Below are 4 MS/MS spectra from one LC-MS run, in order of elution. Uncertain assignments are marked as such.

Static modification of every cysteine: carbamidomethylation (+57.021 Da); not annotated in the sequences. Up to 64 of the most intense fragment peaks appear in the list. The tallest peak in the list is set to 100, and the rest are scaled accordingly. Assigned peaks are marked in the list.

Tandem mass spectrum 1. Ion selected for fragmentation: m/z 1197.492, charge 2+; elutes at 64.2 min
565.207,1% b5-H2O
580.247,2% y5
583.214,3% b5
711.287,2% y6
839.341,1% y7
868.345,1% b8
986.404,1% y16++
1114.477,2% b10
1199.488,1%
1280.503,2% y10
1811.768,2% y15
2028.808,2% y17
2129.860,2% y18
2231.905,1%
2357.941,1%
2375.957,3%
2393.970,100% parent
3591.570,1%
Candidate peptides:
* YTTGCPSTFVYDYQMTSCGR, 90%
Modified residues: only the fixed ones
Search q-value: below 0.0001
Neutral mass: 2392.969 Da

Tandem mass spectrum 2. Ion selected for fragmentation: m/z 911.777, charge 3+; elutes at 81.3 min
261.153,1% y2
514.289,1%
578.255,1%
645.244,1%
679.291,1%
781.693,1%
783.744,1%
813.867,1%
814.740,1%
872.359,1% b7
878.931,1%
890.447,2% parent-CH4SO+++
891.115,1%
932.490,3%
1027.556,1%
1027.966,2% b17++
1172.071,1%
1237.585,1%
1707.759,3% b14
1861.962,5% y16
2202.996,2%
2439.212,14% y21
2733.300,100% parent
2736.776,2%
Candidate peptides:
* FM(+15.99)PHDIDPNLCTHLIYAFSAINK, 60%
Neutral mass: 2732.309 Da

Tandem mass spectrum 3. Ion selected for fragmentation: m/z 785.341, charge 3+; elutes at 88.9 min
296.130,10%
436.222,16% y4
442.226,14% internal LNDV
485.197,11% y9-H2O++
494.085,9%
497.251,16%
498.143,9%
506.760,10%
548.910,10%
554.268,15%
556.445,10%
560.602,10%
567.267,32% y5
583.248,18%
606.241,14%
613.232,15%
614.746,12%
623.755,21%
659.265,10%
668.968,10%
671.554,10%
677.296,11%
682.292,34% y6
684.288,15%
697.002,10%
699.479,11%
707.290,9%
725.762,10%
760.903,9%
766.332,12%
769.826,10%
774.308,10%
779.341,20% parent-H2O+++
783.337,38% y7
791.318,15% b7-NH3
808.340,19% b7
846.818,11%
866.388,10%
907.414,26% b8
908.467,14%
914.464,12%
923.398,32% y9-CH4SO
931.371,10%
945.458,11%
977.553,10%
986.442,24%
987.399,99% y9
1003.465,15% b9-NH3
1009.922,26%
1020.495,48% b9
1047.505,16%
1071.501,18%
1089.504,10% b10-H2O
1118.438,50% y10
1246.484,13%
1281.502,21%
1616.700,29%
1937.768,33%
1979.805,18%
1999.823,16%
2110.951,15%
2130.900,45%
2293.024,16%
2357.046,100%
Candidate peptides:
* TSYNLNDVLSEMGM(+15.99)TDMFGGR, 70%
* TSYNLNDVLSQMGM(+15.99)TDMFGGR isolated at M+1, 20%
Neutral mass: 2353.001 Da

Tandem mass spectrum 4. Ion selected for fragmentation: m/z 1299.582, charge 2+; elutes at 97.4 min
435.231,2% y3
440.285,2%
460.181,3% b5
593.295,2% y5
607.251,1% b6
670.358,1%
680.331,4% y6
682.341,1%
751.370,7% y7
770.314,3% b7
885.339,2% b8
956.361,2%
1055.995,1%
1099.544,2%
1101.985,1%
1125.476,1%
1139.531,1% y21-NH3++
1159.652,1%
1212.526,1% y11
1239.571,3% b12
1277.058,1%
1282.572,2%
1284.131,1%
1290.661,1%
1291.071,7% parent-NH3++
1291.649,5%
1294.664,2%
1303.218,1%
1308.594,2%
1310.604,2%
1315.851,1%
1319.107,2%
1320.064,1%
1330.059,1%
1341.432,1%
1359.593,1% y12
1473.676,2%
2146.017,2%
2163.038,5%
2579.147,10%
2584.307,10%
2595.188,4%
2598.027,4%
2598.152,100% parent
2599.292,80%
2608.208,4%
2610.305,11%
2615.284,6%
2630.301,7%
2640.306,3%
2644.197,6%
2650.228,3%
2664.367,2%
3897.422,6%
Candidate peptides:
* DGMGVFYDAGLLFESNMASGTPYR, 90%
Modified residues: none
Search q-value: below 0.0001
Neutral mass: 2597.149 Da

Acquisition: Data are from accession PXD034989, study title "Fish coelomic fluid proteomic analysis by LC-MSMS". Enzyme: trypsin. Data were collected on timsTOF Pro.